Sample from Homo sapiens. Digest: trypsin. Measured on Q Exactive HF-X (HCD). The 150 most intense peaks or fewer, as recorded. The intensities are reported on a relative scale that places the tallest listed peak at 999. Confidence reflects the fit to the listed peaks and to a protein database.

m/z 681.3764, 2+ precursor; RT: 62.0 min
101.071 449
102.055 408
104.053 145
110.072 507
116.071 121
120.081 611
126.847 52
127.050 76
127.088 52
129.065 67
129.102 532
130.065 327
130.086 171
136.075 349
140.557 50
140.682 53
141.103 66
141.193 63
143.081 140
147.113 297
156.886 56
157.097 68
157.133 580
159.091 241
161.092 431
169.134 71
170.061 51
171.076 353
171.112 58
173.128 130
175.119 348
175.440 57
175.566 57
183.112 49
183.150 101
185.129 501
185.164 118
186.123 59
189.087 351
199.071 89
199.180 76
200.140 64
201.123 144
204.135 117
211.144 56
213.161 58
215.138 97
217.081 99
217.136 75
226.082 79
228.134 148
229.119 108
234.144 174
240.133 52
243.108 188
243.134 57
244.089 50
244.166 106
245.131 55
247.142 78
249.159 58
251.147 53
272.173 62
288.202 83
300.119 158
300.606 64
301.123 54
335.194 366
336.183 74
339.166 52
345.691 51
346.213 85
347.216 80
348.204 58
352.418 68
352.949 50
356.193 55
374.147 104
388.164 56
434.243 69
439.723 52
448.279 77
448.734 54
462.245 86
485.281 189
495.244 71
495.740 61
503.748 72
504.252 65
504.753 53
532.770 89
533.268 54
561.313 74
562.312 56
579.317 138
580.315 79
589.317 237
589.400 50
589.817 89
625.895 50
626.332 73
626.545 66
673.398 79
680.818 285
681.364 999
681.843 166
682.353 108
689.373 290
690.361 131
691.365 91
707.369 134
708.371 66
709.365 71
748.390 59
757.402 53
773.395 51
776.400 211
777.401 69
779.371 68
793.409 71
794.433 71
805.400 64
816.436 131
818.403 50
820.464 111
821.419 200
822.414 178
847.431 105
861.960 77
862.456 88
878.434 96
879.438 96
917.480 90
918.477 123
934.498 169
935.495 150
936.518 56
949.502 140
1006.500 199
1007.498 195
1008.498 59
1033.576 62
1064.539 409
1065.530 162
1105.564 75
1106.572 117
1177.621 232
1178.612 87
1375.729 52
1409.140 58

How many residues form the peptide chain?
11 residues.

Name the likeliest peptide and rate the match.
AIIDEFEQKLR
Posterior probability: 99%
Could also be: -

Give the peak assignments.
imm. F at 120.081; a(2) at 157.133; b(2) at 185.129; imm. Q at 101.071; y(8) at 1064.539; imm. E at 102.055; y(1) at 175.119; y(9)(2+) at 589.317; y(9) at 1177.621; y(7) at 949.502; y(6) at 820.464; y(9)(2+) isotope at 589.817; y(8)(2+) at 532.770; y(2) at 288.202; y(5) at 673.398; internal FEQK at 533.268; b(7) at 818.403
Likely also present: TSEPLHNVQVLNQMITSK (3+), giving y(1) at 147.113; b(2) at 189.087; y(2) at 234.144; y(3) at 335.194; y(4) at 448.279; y(5) at 579.317; b(7) at 779.371; y(7) at 821.419; b(8) at 878.434; y(8) at 934.498; b(9) at 1006.500; y(9) at 1033.576; b(10) at 1105.564